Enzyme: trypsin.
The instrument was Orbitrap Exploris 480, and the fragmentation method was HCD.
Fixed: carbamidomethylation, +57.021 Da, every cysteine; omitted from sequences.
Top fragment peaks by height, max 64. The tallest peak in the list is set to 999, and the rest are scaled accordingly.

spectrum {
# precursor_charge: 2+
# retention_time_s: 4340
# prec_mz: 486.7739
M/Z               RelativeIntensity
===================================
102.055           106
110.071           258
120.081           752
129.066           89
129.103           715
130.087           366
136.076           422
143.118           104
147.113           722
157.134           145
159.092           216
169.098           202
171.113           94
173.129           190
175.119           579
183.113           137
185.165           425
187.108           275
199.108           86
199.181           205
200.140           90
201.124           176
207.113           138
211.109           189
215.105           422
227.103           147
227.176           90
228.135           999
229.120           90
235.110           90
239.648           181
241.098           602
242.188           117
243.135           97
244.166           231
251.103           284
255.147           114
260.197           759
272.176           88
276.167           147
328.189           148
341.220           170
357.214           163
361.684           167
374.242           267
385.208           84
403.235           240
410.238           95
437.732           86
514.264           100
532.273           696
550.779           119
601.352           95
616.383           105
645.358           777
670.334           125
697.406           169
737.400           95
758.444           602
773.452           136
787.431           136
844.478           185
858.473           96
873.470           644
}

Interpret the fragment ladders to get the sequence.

Charge 2+ and m/z 486.7739 put the neutral mass of the precursor at 971.533 Da.

y series (read from the C-terminus; start 19.018, water plus a proton):
y1 175.119: +156.101 = R
y3 403.235: +228.116 = perhaps D + L/I, or E + V (order unknown)
y4 532.273: +129.038 = E
y5 645.358: +113.085 = L/I
y6 758.444: +113.086 = L/I
y7 873.470: +115.026 = D
Gap between the last y ion and the whole peptide (MH+): 99.07 = V

From a start of one proton (1.007), the b ions read from the N-terminal end:
b2 215.105: +214.098 = perhaps D + V (order unknown)
b3 328.189: +113.084 = L/I

That gives VDLLE[228.116 Da]R; these steps do not settle the rest. Mass does not tell L from I, so L stands for either.

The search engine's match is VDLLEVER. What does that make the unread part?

The gap of 228.116 is VE, calculated 228.111.
Whole peptide: calculated 971.529 Da, measured 971.533.

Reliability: 99%
Assignments: 175.119 [y1], 403.235 [y3], 532.273 [y4], 645.358 [y5], 758.444 [y6], 873.470 [y7], 215.105 [b2], 328.189 [b3], 514.264 [y4-H2O], 187.108 [a2], 102.055 [E immonium]